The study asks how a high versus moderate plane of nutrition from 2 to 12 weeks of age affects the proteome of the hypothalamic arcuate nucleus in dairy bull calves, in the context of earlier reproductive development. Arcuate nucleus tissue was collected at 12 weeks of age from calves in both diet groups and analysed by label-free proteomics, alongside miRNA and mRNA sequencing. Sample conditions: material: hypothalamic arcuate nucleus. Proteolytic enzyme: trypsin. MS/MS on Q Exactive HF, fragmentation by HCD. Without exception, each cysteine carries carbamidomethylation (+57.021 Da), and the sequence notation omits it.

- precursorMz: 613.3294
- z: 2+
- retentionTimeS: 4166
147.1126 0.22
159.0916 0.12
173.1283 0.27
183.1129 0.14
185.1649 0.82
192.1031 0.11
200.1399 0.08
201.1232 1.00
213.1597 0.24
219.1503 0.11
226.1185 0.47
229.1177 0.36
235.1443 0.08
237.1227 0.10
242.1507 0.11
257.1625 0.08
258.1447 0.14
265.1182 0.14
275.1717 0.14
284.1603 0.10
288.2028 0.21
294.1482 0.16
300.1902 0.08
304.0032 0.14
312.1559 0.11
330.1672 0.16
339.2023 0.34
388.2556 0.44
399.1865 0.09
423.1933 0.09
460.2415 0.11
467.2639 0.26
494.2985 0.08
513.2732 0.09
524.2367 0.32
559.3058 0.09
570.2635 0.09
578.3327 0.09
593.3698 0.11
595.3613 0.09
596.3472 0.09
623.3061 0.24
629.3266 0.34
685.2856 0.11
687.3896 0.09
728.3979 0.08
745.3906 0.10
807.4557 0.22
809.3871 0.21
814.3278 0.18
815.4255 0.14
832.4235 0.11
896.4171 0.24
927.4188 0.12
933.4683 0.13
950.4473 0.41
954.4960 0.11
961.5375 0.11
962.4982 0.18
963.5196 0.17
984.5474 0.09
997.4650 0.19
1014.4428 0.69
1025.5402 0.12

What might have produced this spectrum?
VTAM(+15.99)DVVYALK, 0.99

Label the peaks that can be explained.
147.1126: y1 | 173.1283: a2 | 183.1129: b2-18 | 201.1232: b2 | 494.2985: y4 | 513.2732: y9^2 | 593.3698: y5 | 807.4557: y7 | 954.4960: y8 | 961.5375: y9-64 | 1025.5402: y9

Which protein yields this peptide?
Histone H4 (P62803), residues 82 to 92; number of other genes with the same peptide: 14.

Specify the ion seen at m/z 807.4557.
It is y7 at m/z 807.4557: the last 7 residues (DVVYALK), charge 1+.

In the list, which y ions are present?
y1, y4, y5, y7, y8 and y9.